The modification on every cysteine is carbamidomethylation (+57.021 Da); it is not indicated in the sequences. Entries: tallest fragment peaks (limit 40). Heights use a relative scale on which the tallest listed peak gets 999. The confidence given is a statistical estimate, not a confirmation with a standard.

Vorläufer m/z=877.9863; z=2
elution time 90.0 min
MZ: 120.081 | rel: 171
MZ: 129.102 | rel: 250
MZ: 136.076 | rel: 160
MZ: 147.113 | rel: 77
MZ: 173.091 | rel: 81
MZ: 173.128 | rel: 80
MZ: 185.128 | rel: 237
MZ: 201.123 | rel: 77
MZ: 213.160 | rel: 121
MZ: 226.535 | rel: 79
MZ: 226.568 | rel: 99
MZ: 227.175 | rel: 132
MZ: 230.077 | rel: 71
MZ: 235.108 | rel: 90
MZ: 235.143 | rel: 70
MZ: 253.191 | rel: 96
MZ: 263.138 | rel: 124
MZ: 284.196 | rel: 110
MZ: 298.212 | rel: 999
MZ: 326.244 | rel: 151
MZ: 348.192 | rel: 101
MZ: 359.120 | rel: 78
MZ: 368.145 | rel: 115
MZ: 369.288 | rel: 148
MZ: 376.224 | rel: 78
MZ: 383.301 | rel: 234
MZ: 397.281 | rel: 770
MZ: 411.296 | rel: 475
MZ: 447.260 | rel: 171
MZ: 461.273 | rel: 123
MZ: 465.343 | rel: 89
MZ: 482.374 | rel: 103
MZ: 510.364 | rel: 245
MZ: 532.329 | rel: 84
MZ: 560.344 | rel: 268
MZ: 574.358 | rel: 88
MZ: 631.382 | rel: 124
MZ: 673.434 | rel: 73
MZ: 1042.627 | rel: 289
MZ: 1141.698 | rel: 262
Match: GVNDEVVGGALNLTGVLK
Confidence in the match: toss-up, 60%
Alternatives: something unlisted [toss-up, 40%]
Fragment matches: [(1042.627, "y11"), (1141.698, "y12"), (129.102, "a2"), (147.113, "y1")]

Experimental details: Sampled organism(s): Fervidobacterium pennivorans DSM 9078. Conditions of this sample: strain: DSM 9078; genome: CP003260. The sample was digested using trypsin. Instrument of acquisition: Orbitrap Exploris 480.